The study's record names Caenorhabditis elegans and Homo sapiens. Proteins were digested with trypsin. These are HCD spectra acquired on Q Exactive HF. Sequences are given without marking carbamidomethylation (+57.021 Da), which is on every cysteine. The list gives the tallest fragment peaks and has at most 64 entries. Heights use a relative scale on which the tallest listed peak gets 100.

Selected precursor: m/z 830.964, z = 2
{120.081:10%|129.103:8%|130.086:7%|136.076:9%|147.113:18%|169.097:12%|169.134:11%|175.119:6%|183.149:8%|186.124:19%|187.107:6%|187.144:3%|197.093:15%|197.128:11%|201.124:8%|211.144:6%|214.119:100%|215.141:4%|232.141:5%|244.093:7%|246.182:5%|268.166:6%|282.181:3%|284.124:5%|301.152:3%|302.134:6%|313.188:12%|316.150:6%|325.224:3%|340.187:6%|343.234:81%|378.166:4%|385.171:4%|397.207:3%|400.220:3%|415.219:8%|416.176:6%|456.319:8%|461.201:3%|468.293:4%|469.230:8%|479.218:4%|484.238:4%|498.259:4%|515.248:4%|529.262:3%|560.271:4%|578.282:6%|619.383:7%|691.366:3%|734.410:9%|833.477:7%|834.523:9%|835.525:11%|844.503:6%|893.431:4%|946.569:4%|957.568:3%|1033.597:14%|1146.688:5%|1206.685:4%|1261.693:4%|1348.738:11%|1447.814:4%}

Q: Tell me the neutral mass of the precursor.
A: Neutral mass = 2 × (m/z − 1.00728) = 1659.913 Da.

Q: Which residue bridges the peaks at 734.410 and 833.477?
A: The spacing comes out at 99.067. That corresponds to valine (V), residue mass 99.068.

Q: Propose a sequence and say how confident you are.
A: {"VNVSDISLVDYIPVK": "99%"}

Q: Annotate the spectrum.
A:
ion	m/z
y1-H2O	129.103
y1-NH3	130.086
Imm-Y	136.076
y1	147.113
int. VS-H2O	169.097
int. PV-CO	169.134
int. IP-CO	183.149
a2	186.124
int. VS	187.107
b2-NH3	197.093
int. PV	197.128
int. IS	201.124
int. IP	211.144
b2	214.119
y2	246.182
int. VSD-H2O	284.124
int. NVS	301.152
int. VSD	302.134
b3	313.188
int. SDI	316.150
y3-H2O	325.224
y3	343.234
int. VDY	378.166
b4	400.220
int. VSDI	415.219
int. NVSD	416.176
y4	456.319
b5	515.248
y5	619.383
y6	734.410
y7	833.477
y8	946.569
y9	1033.597
y10	1146.688
y12	1348.738
y13	1447.814